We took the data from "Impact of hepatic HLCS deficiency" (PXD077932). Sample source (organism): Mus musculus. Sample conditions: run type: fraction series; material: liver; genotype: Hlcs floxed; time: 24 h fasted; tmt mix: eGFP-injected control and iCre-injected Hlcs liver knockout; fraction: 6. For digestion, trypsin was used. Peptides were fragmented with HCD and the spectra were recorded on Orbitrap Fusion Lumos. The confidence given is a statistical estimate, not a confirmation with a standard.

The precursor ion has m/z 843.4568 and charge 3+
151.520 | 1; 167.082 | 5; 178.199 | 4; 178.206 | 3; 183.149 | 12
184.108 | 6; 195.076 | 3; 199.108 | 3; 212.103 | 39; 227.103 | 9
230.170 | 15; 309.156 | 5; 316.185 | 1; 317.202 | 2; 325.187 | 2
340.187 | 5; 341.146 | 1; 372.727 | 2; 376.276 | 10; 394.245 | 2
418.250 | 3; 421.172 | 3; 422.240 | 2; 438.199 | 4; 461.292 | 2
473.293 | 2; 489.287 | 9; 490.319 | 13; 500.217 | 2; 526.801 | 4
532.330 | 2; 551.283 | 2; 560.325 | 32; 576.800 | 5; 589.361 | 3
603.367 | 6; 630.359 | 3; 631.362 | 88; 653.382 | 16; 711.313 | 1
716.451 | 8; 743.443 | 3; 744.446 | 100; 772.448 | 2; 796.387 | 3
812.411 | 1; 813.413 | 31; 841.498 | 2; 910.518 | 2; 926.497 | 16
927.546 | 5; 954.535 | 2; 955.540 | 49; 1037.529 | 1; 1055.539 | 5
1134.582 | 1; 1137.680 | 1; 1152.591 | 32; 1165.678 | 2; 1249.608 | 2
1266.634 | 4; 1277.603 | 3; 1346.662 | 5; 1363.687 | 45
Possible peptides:
- [TMT6plex]-STAAALPNPIPNPEIC[Carbamidomethyl]YNK[TMT6plex]	99%
PTMs: a TMT 6/10/11-plex tag on the N-terminus, carbamidomethylation on C16 and a TMT 6/10/11-plex tag on K19
Formula: C107[13C]8H184N26[15N]2O33S
Monoisotopic mass: 2527.3510 Da
Precursor error: -1.0 ppm
Intensity explained: 91%
Organism: Mus musculus
Precursor neutral mass: 2527.349 Da
Cleavage: one end was not made by the enzyme
Fragment assignments:
151.520 | 1 ?; 167.082 | 5 ?; 178.199 | 4 ?; 178.206 | 3 ?; 183.149 | 12 ?
184.108 | 6 PN-CO internal; 195.076 | 3 ?; 199.108 | 3 PE-CO internal; 212.103 | 39 PN internal; 227.103 | 9 PE internal
230.170 | 15 cleaved tag; 309.156 | 5 PNP internal; 316.185 | 1 ?; 317.202 | 2 b1; 325.187 | 2 LPN internal
340.187 | 5 PEI internal; 341.146 | 1 NPE internal; 372.727 | 2 ?; 376.276 | 10 y1; 394.245 | 2 ?
418.250 | 3 b2; 421.172 | 3 ?; 422.240 | 2 LPNP internal; 438.199 | 4 PNPE internal; 461.292 | 2 a3
473.293 | 2 y2-NH3; 489.287 | 9 b3; 490.319 | 13 y2; 500.217 | 2 PEIC[Carbamidomethyl] internal; 526.801 | 4 ?
532.330 | 2 a4; 551.283 | 2 PNPEI internal; 560.325 | 32 b4; 576.800 | 5 y7^2; 589.361 | 3 ?
603.367 | 6 a5; 630.359 | 3 ?; 631.362 | 88 b5; 653.382 | 16 y3; 711.313 | 1 PNPEIC[Carbamidomethyl] internal
716.451 | 8 a6; 743.443 | 3 ?; 744.446 | 100 b6; 772.448 | 2 ?; 796.387 | 3 y4-NH3
812.411 | 1 ?; 813.413 | 31 y4; 841.498 | 2 b7; 910.518 | 2 ?; 926.497 | 16 y5
927.546 | 5 a8; 954.535 | 2 ?; 955.540 | 49 b8; 1037.529 | 1 y6-H2O; 1055.539 | 5 y6
1134.582 | 1 y7-H2O; 1137.680 | 1 a10; 1152.591 | 32 y7; 1165.678 | 2 b10; 1249.608 | 2 y8-NH3
1266.634 | 4 y8; 1277.603 | 3 ?; 1346.662 | 5 y9-NH3; 1363.687 | 45 y9